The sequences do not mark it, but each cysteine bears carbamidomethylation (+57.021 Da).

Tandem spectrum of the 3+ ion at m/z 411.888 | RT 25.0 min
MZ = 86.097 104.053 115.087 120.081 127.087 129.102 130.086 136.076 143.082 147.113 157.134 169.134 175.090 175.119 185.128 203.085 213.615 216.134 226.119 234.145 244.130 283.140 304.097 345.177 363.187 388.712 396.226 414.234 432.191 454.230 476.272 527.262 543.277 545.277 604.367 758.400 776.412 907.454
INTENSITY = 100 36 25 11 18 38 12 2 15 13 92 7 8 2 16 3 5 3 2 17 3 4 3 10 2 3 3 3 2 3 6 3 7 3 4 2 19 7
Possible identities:
1. AIAAMGDKIESK [99%]
Calculated monoisotopic mass: 1232.6435 Da
Share of listed intensity explained: 86%
Bond coverage: 8 of 11
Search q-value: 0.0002
Stretches of unproven order: A1-I2, G6-D7
Fragment ions: 86.097 = L/I immonium; 104.053 = M immonium; 115.087 = internal AA-CO; 129.102 = y1-H2O+; 130.086 = y1-NH3+; 143.082 = internal AA; 147.113 = y1+; 157.134 = a2+; 175.090 = internal AM-CO; 185.128 = b2+; 203.085 = internal AM; 216.134 = y2-H2O+; 234.145 = y2+; 244.130 = internal DK; 304.097 = internal MGD; 345.177 = y3-H2O+; 363.187 = y3+; 388.712 = y7++; 414.234 = internal GDKI; 432.191 = internal MGDK; 454.230 = y8++; 476.272 = y4+; 604.367 = y5+; 776.412 = y7+; 907.454 = y8+

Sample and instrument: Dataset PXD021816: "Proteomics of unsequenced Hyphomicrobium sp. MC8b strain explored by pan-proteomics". The sample was sourced from Hyphomicrobium sp. MC8b. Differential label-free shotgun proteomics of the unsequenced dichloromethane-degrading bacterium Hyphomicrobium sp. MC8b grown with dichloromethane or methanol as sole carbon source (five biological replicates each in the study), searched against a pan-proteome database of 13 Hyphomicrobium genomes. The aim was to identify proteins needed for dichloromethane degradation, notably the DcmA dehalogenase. The sample: strain: MC8b; material: cells; medium: mineral minimal medium; time: exponential phase; genome: PRJEB40967. Proteolytic enzyme: trypsin. The data come from Q Exactive HF.